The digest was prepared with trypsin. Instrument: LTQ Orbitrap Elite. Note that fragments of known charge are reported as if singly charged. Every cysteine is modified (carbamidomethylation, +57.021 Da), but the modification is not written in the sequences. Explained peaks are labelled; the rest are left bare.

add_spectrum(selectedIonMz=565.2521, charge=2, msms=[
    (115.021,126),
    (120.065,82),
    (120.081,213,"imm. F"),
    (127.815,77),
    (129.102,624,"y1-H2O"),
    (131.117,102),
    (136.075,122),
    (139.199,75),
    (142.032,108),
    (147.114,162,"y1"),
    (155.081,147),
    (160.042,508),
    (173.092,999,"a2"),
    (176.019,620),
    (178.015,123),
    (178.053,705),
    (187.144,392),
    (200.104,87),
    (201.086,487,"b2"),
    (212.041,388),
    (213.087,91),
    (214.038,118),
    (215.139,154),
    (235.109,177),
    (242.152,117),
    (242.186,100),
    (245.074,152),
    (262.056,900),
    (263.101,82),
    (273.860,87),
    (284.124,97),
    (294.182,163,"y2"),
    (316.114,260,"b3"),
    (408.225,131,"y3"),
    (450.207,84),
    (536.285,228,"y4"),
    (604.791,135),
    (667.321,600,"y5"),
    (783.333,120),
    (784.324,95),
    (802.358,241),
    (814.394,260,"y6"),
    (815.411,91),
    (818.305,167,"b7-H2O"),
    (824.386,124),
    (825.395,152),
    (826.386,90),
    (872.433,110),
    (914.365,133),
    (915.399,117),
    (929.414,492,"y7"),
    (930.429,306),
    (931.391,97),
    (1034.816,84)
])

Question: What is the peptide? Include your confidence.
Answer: AEDFMQNFK 99%

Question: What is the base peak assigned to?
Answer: The peak at m/z 173.092 is the ion a2, which here means the first 2 residues (AE), charge 1+, minus CO.